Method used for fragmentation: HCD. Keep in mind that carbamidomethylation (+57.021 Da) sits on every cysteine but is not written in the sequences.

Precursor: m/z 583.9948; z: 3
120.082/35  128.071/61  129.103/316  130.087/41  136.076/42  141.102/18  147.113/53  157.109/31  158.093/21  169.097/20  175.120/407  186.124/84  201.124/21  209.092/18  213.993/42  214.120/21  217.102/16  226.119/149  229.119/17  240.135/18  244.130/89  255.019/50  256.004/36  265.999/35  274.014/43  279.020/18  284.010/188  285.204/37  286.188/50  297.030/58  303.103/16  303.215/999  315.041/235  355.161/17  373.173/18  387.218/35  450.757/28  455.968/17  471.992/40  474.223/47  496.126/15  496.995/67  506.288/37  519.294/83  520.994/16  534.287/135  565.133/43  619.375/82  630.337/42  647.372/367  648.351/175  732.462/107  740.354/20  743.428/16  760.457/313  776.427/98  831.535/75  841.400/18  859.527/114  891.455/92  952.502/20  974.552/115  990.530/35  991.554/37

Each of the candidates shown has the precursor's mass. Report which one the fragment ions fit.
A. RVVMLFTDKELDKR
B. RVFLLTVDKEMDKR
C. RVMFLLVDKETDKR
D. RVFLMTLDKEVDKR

C

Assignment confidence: 99%
Labelled peaks: 303.215 [y2] | 175.120 [y1] | 647.372 [b5] | 760.457 [b6] | 534.287 [b4] | 974.552 [b8] | 859.527 [b7] | 732.462 [a6] | 776.427 [y6] | 891.455 [y7] | 244.130 [internal DK] | 519.294 [y4] | 619.375 [a5] | 831.535 [a7] | 286.188 [y2-17] | 474.223 [internal DKET] | 285.204 [y2-18] | 120.082 [immonium F] | 387.218 [b3] | 990.530 [y8] | 157.109 [y1-18] | 158.093 [y1-17] | 373.173 [internal DKE] | 355.161 [internal DKE-18] | 743.428 [b6-17]